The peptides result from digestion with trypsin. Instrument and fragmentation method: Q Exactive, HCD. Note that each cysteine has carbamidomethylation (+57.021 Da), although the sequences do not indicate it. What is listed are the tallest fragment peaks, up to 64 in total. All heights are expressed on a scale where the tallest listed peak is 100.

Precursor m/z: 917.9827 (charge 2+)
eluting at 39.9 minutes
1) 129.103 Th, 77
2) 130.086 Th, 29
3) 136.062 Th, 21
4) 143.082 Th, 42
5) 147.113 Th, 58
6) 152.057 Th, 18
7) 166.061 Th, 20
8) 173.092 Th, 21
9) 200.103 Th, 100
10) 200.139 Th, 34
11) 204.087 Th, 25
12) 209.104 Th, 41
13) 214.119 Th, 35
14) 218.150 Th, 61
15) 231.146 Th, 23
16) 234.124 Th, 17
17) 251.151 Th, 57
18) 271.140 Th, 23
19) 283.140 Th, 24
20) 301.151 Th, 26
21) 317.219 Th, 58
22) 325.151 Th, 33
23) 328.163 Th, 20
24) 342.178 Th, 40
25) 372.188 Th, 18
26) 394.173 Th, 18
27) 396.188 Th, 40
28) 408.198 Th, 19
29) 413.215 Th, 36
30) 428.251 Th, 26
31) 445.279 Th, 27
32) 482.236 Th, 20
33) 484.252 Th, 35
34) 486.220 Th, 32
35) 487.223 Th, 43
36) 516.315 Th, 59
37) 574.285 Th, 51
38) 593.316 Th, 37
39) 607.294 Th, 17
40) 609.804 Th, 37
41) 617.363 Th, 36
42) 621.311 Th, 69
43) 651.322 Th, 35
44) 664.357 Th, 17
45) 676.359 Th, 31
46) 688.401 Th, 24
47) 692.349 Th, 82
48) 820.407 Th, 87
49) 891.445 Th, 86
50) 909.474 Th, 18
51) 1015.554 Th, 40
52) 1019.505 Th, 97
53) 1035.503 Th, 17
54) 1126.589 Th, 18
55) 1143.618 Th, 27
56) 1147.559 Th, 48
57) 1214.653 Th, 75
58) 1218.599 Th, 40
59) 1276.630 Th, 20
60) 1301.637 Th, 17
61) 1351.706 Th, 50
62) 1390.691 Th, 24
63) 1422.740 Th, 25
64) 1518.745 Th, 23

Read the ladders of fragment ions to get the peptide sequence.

The precursor sits at m/z 917.9827 with charge 2+, so the neutral mass is 1833.951 Da.

y series from the C-terminal end, starting value H2O + H+ (19.018):
y1 147.113: +128.095 = K
y2 218.150: +71.037 = A
y3 317.219: +99.069 = V
y4 445.279: +128.060 = Q
y5 516.315: +71.036 = A
y6 617.363: +101.048 = T
y7 688.401: +71.038 = A
y? 1015.554: +327.153 = an unassigned stretch
y? 1143.618: +128.064 = Q
y? 1214.653: +71.035 = A
y? 1351.706: +137.053 = H
y? 1422.740: +71.034 = A
MH+ minus the last y ion: 412.22 = an unassigned stretch

b-ion ladder, read starting at the N-terminus, from a single proton (1.007):
b2 143.082: +142.075 = possibly A + A
b3 214.119: +71.037 = A
b4 342.178: +128.059 = Q
b5 413.215: +71.037 = A
b6 484.252: +71.037 = A
b7 621.311: +137.059 = H
b8 692.349: +71.038 = A
b9 820.407: +128.058 = Q
b10 891.445: +71.038 = A
b11 1019.505: +128.060 = Q
b12 1147.559: +128.054 = Q
b13 1218.599: +71.040 = A
b15 1390.691: +172.092 = a gap consistent with A + T
b16 1518.745: +128.054 = Q
Taking water and the last b ion from MH+ leaves 298.20 = an unassigned stretch

These singly charged ions give only part of the sequence: <gap 142.075>AQAAHAQAQQATAQVAK.

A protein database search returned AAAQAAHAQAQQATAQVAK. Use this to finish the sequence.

142.075: AA, 142.074 by calculation
Peptide mass: 1833.945 Da (calculated).

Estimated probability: 99%
Interpreted peaks:
mz,ion
129.10,y1-H2O
130.09,y1-NH3
143.08,b2
147.11,y1
173.09,int AT
200.10,int AQ
200.14,y2-H2O
209.10,int AH
214.12,b3
218.15,y2
271.14,int AAQ
283.14,int QAT-H2O
301.15,int QAT
317.22,y3
325.15,b4-NH3
328.16,int QAQ
342.18,b4
372.19,int QATA
396.19,b5-NH3
408.20,int QAAH
413.22,b5
428.25,y4-NH3
445.28,y4
484.25,b6
516.32,y5
574.29,b12++
593.32,a7
609.80,b13++
617.36,y6
621.31,b7
651.32,b14-H2O++
664.36,a8
676.36,y13++
688.40,y7
692.35,b8
820.41,b9
891.45,b10
909.47,parent-NH3++
1015.55,y10
1019.51,b11
1126.59,y11-NH3
1143.62,y11
1147.56,b12
1214.65,y12
1218.60,b13
1301.64,b14-H2O
1351.71,y13
1390.69,b15
1422.74,y14
1518.75,b16